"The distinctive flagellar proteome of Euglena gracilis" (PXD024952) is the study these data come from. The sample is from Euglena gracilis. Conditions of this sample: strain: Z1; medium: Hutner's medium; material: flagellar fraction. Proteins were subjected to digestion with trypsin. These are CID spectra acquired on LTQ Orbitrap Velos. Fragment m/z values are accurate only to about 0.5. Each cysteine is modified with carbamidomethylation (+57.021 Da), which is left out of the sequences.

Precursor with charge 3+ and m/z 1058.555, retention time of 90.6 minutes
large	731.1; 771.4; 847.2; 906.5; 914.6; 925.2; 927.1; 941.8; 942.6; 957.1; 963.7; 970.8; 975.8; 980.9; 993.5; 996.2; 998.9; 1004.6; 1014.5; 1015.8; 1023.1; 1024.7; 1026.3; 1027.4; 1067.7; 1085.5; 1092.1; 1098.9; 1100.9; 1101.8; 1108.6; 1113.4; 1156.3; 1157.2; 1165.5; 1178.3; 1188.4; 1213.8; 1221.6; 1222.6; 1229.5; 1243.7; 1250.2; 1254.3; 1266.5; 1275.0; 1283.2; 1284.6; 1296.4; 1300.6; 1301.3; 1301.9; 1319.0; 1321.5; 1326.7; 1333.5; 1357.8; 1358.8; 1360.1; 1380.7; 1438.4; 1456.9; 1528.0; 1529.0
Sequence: LADNCTGLQ(+0.98)GFLAFHAVGGGTGSGLGALLLER 55% / LADNCTGLQGFLAFHAVGGGTGSGLGALLLER at M+1 20%
Ion assignments for the first candidate: 771.4 is y7; 906.5 is y19++; 941.8 is y9; 942.6 is y9 M+1; 998.9 is y21++; 1067.7 is y11-H2O; 1085.5 is y11; 1100.9 is y23++; 1165.5 is y24++; 1221.6 is y25++ or b26-H2O++; 1243.7 is y13; 1250.2 is y26++; 1300.6 is y14 or y27++; 1357.8 is y15; 1358.8 is y15 M+1; 1380.7 is y28++; 1456.9 is y16; 1528.0 is y17; 1529.0 is y17 M+1